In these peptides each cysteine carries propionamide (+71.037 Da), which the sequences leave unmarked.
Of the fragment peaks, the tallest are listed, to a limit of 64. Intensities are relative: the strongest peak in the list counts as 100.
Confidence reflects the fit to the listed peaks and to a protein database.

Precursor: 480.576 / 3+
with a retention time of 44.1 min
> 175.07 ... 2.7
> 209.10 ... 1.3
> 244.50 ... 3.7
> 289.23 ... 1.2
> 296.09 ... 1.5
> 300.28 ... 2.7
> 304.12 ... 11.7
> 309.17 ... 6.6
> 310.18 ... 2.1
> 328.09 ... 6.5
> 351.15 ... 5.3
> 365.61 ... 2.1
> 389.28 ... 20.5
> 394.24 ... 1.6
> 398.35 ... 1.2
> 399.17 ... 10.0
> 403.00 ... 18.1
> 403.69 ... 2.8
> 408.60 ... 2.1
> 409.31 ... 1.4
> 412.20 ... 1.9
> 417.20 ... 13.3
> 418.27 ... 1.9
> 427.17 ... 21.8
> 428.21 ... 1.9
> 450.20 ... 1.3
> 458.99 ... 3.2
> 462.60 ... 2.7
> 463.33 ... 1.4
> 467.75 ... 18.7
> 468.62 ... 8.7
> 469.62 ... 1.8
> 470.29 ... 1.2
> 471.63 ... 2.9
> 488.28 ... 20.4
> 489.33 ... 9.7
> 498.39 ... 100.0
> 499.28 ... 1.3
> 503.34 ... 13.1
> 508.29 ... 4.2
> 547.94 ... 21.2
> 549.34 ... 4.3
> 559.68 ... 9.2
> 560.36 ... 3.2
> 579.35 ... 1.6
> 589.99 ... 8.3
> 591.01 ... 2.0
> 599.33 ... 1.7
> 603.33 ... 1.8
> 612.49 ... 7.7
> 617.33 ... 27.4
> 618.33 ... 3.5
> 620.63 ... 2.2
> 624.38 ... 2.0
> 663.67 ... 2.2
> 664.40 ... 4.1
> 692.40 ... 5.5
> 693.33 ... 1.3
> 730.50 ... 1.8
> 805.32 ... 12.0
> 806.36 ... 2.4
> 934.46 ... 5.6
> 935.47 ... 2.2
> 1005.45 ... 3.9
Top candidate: ESEVGHAIEAIER
Match probability: 0.99
Modifications: none; Matched intensity: 69%; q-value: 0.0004; Precursor neutral mass: 1438.706 Da; Residues the ladder does not order: E1-S2, G5-I8
What each peak is:
175.07: y(1)
304.12: y(2)
309.17: y(5)++
328.09: b(3)-H2O
399.17: y(3)-H2O
417.20: y(3)
418.27: y(3) isotope
427.17: b(4)-H2O
428.21: b(4)-H2O isotope
467.75: b(9)-H2O++
488.28: y(4)
498.39: y(9)++
503.34: b(10)-H2O++
547.94: y(10)++
559.68: b(11)-H2O++
612.49: y(11)++
617.33: y(5)
618.33: y(5) isotope
624.38: b(12)-H2O++
805.32: b(8)-H2O
806.36: b(8)-H2O isotope
934.46: b(9)-H2O
935.47: b(9)-H2O isotope
1005.45: b(10)-H2O

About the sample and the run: Proteins were cut into peptides with trypsin. For these measurements the instrument was LTQ Orbitrap Velos and fragmentation was done by CID. Fragments were measured at unit resolution, so match them within 0.5 m/z.